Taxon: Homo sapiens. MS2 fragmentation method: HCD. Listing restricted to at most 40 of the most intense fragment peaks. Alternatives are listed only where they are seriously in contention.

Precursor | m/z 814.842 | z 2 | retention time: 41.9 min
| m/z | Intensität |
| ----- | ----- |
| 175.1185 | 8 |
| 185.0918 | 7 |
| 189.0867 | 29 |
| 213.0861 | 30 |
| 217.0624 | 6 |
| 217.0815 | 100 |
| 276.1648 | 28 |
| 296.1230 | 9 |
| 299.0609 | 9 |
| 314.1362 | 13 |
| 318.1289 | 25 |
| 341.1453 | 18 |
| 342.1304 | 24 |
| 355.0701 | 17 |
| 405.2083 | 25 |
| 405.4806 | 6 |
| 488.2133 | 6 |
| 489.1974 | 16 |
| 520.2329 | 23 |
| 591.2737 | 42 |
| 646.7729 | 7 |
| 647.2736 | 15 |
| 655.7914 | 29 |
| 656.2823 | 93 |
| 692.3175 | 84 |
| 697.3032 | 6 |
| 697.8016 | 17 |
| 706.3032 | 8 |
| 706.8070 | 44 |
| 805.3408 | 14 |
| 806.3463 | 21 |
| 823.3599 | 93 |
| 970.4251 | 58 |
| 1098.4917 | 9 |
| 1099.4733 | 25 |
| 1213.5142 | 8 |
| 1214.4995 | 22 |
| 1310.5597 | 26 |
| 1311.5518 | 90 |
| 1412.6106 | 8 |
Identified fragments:
- b2, 217.08
- y7, 823.36
- y11^2, 656.28
- y11, 1311.55
- y6, 692.32
- y8, 970.43
- y12^2, 706.81
- y5, 591.27
- internal PD, 213.09
- a2, 189.09
- y2, 276.16
- y9, 1099.47
- y3, 405.21
- b3, 318.13
- internal PDQ[Deamidated], 342.13
- y4, 520.23
- y10, 1214.50
- y7-17, 806.35
- y12-18^2, 697.80
- internal PDQ[Deamidated]F, 489.20
- y11-18^2, 647.27
- y7-18, 805.34
- internal TPD, 314.14
- internal TPD-18, 296.12
- y12, 1412.61
- y1, 175.12
- internal PD-28, 185.09
Proposed peptide: SETPDQ[Deamidated]FMTADETR - 99%
Modifications: deamidation on Q6; Calculated monoisotopic mass: 1627.6672 Da; Intensity explained: 86%; Bonds covered: 12 of 13; Protein match: CD44 antigen (CD44, P16070); Protein's organism: Homo sapiens; Residues whose order the peaks leave open: S1-E2